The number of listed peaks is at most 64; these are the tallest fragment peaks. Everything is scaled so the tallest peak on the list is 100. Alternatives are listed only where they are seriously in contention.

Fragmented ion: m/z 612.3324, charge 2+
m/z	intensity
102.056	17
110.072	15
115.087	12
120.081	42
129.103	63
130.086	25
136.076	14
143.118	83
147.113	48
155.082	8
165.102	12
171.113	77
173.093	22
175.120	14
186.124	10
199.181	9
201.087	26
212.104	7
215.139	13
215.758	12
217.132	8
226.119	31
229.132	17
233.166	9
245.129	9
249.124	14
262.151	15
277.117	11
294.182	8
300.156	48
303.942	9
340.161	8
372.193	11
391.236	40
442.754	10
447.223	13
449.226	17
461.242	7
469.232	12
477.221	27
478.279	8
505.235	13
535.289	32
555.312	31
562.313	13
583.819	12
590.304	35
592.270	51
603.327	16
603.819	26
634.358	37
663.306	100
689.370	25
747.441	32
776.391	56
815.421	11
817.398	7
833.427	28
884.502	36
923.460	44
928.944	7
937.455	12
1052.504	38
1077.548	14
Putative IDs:
* GGPQHIVGSPFK (confident)
Mass error: +3.6 ppm
Bond coverage: 10 of 11
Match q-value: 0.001
From protein: Filamin-C (Flnc, Q8VHX6)
Position in protein: 2579-2590
Termini: one end was not made by the enzyme
Residues the ladder does not order: G8-S9
Annotated peaks:
ion	m/z
y1	147.113
y2	294.182
y3	391.236
y5	535.289
y6	634.358
y7	747.441
y8	884.502
y8²⁺	442.754
y10²⁺	555.312
y11²⁺	583.819
b3	212.104
b4	340.161
b5	477.221
b6	590.304
b7	689.370
b9	833.427
b11	1077.548
y1-H2O	129.103
y1-NH3	130.086
y4-NH3	461.242
b9-H2O	815.421
a5	449.226
a6	562.313
p-H2O²⁺	603.327
p-NH3²⁺	603.819
int(QHIV)	478.279
immonium H	110.072
immonium F	120.081

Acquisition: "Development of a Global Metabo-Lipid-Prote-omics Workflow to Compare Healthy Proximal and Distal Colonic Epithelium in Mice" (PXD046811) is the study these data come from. Sample origin: Mus musculus. Experimental condition: genotype: wild type; health: healthy. The peptides come from proteins digested with trypsin. Fragmentation was carried out by HCD, with Q Exactive HF-X as the instrument.